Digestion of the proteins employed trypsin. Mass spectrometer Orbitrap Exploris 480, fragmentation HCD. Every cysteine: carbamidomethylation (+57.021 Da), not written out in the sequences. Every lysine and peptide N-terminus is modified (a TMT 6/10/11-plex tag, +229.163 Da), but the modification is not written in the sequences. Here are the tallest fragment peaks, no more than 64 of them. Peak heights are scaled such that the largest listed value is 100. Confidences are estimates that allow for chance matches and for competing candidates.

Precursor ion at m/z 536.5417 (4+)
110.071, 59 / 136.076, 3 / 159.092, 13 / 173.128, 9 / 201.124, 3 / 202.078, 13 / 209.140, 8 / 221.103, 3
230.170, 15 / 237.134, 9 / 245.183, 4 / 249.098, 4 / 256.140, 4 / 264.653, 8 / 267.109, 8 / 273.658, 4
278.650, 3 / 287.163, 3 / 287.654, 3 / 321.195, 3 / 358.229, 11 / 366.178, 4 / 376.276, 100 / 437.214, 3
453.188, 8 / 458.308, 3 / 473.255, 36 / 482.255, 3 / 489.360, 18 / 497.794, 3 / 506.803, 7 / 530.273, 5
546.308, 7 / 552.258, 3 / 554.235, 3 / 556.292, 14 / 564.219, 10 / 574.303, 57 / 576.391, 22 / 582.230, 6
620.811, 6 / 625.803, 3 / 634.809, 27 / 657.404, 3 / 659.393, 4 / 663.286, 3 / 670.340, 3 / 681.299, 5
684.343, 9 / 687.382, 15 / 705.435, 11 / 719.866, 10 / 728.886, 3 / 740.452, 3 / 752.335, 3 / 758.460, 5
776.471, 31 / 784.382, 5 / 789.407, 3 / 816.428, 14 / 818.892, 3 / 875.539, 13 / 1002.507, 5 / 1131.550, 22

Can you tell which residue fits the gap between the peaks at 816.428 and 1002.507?
The match is tryptophan (W): gap 186.079, residue mass 186.079.

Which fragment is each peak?
376.276 is y1 +K, 489.360 is y2 +L, 245.183 is y2 2+, 576.391 is y3 +S, 705.435 is y4 +E, 776.471 is y5 +A, 875.539 is y6 +V, 506.803 is y7 2+ +H, 728.886 is y10 2+ +EWE, 358.229 is b1 +Q, 473.255 is b2 +D, 574.303 is b3 +T, 687.382 is b4 +I, 816.428 is b5 +E, 1002.507 is b6 +W, 1131.550 is b7 +E, 634.809 is b8 2+ +H, 684.343 is b9 2+ +V, 719.866 is b10 2+ +A, 784.382 is b11 2+ +E, 758.460 is y5-H2O, 497.794 is y7-H2O 2+, 556.292 is b3-H2O, 625.803 is b8-H2O 2+, 818.892 is b12-H2O 2+, 546.308 is a3, 659.393 is a4, 173.128 is internal SL-CO, 201.124 is internal SL, 209.140 is internal HV-CO, 237.134 is internal HV, 249.098 is internal EH-H2O, 267.109 is internal EH, 366.178 is internal EHV, 437.214 is internal EHVA, 453.188 is internal WEH, 552.258 is internal WEHV, 582.230 is internal EWEH, 110.071 is H immonium, 159.092 is W immonium, 230.170 is cleaved tag

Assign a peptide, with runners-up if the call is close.
* QDTIEWEHVAESLK (prob. 0.99)

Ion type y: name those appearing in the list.
y1, y2, y3, y4, y5, y6, y7 and y10.

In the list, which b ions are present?
b1, b2, b3, b4, b5, b6, b7, b8, b9, b10 and b11.